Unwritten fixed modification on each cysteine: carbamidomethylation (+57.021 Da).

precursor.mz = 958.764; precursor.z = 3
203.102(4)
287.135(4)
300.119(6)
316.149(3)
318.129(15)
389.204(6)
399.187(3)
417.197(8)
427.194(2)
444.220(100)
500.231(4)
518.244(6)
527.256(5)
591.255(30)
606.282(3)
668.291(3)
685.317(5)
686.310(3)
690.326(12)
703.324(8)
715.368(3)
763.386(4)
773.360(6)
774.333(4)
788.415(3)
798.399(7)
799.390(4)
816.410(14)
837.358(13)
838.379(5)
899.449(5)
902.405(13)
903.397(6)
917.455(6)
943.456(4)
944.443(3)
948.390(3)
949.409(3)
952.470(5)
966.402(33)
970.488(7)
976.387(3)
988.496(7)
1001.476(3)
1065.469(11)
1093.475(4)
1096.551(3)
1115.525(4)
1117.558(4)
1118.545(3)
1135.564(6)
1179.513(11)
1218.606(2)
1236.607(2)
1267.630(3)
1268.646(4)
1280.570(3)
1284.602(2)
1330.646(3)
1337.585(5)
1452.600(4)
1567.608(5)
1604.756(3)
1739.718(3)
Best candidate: TTDVTGQITAFTADDGTNVEM(ox)VM(ox)PGDR
Confidence: firm, 99%
Runners-up: none found
Modifications: oxidation on M21 and oxidation on M23
Molecular formula: C117H188N32O48S2
Theoretical neutral mass: 2873.2695 Da
Explained intensity: 84%
Bonds covered: 20 of 26
Precursor neutral mass: 2873.270 Da
Order not shown by the fragments: G6-Q7, A13-D14, P24-R27
Fragment annotation:
y4: 444.220
y8: 966.402
y5: 591.255
b3: 318.129
b8: 816.410
y8-CH4SO: 902.405
y7: 837.358
y6: 690.326
y10: 1179.513
y9: 1065.469
b7: 703.324
b4: 417.197
b10-H2O: 970.488
b10: 988.496
b8-H2O: 798.399
b3-H2O: 300.119
a4: 389.204
y7-CH4SO: 773.360
b11: 1135.564
b5: 518.244
b9: 917.455
b9-H2O: 899.449
b7-H2O: 685.317
y12: 1337.585
y5-CH4SO: 527.256
b2: 203.102
b8-NH3: 799.390
internal TGQ: 287.135
b5-H2O: 500.231
b11-H2O: 1117.558
y13: 1452.600
y9-CH4SO: 1001.476
y8-H2O: 948.390
internal TDV: 316.149
y11: 1280.570
b11-NH3: 1118.545
y16: 1739.718
b4-H2O: 399.187
a8: 788.415
b12-H2O: 1218.606
b12: 1236.607
y4-NH3: 427.194

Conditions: Digest: trypsin. The instrument was Q Exactive, and the fragmentation method was HCD.